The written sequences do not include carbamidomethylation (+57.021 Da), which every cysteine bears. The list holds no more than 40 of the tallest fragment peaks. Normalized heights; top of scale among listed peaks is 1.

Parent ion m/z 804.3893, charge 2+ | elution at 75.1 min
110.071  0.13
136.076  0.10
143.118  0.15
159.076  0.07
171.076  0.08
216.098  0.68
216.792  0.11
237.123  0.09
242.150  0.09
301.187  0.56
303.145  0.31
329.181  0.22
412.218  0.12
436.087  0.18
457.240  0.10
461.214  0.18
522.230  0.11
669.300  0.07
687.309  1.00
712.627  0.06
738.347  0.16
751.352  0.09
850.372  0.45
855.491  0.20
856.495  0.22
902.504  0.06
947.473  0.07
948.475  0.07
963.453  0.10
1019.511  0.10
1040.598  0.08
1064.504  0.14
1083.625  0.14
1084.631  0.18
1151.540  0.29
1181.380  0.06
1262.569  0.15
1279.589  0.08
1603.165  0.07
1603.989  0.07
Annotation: 303.145 [y2 +HF] | 461.214 [y4 +GT] | 687.309 [y6 +PE] | 850.372 [y7 +Y] | 963.453 [y8 +I] | 1064.504 [y9 +T] | 1151.540 [y10 +S] | 1279.589 [y11 +Q] | 159.076 [b2 +TG] | 216.098 [b3 +G] | 329.181 [b4 +I] | 457.240 [b5 +Q] | 669.300 [y6-H2O] | 1262.569 [y11-NH3] | 301.187 [a4] | 242.150 [int(IQ)] | 522.230 [int(PEGTH)] | 110.071 [immonium H] | 136.076 [immonium Y]
Match: TGGIQSTIYPEGTHF
Reliability: almost certain, 99%
Alternative assignments: none in contention
Mods: none | Elemental formula: C72H106N18O24 | Calculated monoisotopic mass: 1606.7627 Da | Precursor error: +0.8 ppm | Cleavages seen: 10 of 14 | Protein: Prohibitin (A0A0F7SSM4) | Residues: 68-82 | Organism: Phaffia rhodozyma | Residues the ladder does not order: T1-G2, P10-E11, G12-T13, H14-F15

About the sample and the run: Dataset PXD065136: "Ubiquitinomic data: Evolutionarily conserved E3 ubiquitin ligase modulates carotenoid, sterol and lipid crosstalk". Sample: Phaffia rhodozyma. Protease used: trypsin. The peptide ions were fragmented by HCD; the mass spectrometer was Q Exactive HF-X.